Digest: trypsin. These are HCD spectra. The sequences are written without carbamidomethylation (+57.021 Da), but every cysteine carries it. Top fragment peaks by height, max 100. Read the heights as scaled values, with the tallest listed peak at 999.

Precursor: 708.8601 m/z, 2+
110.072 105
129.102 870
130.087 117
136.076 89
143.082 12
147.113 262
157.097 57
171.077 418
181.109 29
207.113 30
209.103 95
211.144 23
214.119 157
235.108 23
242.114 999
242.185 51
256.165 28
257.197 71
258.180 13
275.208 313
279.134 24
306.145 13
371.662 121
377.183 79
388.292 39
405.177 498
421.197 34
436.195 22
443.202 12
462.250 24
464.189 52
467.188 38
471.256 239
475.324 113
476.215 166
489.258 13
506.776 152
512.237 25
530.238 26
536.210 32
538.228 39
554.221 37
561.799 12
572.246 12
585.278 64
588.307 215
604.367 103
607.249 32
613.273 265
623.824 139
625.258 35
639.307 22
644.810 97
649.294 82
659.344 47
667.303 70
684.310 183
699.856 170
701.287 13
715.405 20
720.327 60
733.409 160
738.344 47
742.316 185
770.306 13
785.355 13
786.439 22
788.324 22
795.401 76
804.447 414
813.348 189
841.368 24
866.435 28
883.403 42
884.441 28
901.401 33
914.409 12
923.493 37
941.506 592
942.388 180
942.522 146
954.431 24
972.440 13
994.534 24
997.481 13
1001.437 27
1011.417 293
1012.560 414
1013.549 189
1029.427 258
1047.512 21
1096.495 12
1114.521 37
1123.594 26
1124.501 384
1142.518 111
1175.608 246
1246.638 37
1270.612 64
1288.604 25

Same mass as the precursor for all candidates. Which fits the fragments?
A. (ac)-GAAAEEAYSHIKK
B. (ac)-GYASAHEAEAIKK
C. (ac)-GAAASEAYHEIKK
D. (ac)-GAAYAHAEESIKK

Option D: (ac)-GAAYAHAEESIKK. The number of matched b and y ions is 13 for A, 7 for B, 13 for C and 26 for D.

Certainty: 0.99
Annotated peaks:
110.072	H immonium
129.102	y1-H2O
130.087	y1-NH3
136.076	Y immonium
143.082	a2
147.113	y1
171.077	b2
181.109	internal-AH-CO
207.113	internal-AY-CO
209.103	internal-AH
214.119	a3
235.108	internal-AY
242.114	b3
242.185	internal-IK
257.197	y2-H2O
258.180	y2-NH3
275.208	y2
306.145	internal-AAY
377.183	a4
388.292	y3
405.177	b4
443.202	internal-AYAH
462.250	y8-H2O^2
467.188	internal-HAEE
471.256	y8^2
475.324	y4
476.215	b5
506.776	y9^2
585.278	a6
588.307	y10^2
604.367	y5
613.273	b6
623.824	y11^2
659.344	y12^2
684.310	b7
699.856	precursor-H2O^2
715.405	y6-H2O
733.409	y6
785.355	a8
786.439	y7-H2O
804.447	y7
813.348	b8
923.493	y8-H2O
941.506	y8
942.388	b9
994.534	y9-H2O
1001.437	a10
1011.417	b10-H2O
1029.427	b10
1114.521	a11
1124.501	b11-H2O
1142.518	b11
1175.608	y10
1246.638	y11
1270.612	b12